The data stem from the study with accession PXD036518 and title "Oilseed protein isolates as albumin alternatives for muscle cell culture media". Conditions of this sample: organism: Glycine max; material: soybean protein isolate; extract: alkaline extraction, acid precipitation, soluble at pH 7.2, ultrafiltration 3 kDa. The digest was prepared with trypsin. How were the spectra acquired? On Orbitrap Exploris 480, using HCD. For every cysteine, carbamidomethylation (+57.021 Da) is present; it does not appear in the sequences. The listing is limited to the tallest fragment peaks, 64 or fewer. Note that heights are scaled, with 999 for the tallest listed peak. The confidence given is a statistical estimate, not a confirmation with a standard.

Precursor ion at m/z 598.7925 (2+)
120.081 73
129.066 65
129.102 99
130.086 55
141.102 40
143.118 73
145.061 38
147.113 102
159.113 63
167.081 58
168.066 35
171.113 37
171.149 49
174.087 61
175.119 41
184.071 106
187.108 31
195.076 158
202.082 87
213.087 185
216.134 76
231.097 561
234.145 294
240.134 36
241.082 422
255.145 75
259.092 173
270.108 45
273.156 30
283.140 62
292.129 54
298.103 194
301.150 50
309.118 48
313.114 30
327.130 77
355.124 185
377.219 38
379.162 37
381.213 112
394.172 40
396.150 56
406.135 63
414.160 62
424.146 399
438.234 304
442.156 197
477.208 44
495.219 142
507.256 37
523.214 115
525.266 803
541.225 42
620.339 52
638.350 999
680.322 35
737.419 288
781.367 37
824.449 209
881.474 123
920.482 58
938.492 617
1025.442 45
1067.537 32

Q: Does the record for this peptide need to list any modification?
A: No, nothing to report.

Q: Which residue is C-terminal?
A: K = lysine.

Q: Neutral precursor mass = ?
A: 1195.570 Da, i.e. (m/z − 1.00728) × 2.

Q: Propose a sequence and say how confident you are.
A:
1. EEGGSVLSGFSK: 0.99

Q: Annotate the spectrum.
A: [(147.11, "y1"), (234.15, "y2"), (381.21, "y3"), (438.23, "y4"), (525.27, "y5"), (638.35, "y6"), (737.42, "y7"), (824.45, "y8"), (881.47, "y9"), (938.49, "y10"), (1067.54, "y11"), (259.09, "b2"), (129.10, "y1-H2O"), (130.09, "y1-NH3"), (216.13, "y2-H2O"), (507.26, "y5-H2O"), (620.34, "y6-H2O"), (920.48, "y10-H2O"), (241.08, "b2-H2O"), (298.10, "b3-H2O"), (355.12, "b4-H2O"), (442.16, "b5-H2O"), (541.23, "b6-H2O"), (231.10, "a2"), (145.06, "int GS"), (159.11, "int SV-CO"), (184.07, "int GGS-H2O"), (187.11, "int SV"), (202.08, "int GGS"), (292.13, "int SGF"), (301.15, "int GGSV"), (379.16, "int SGFS"), (120.08, "immonium F")]

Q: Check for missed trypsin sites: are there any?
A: The peptide contains none.

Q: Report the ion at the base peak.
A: m/z 638.350, ion y6, the last 6 residues (LSGFSK), charge 1+.

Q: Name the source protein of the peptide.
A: Glycinin G4 (GY4, P02858, Glycine max), residues 224 to 235 (other genes whose proteins hold it: 2).

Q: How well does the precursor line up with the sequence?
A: With a calculated m/z of 598.7933, the error comes to -1.4 ppm.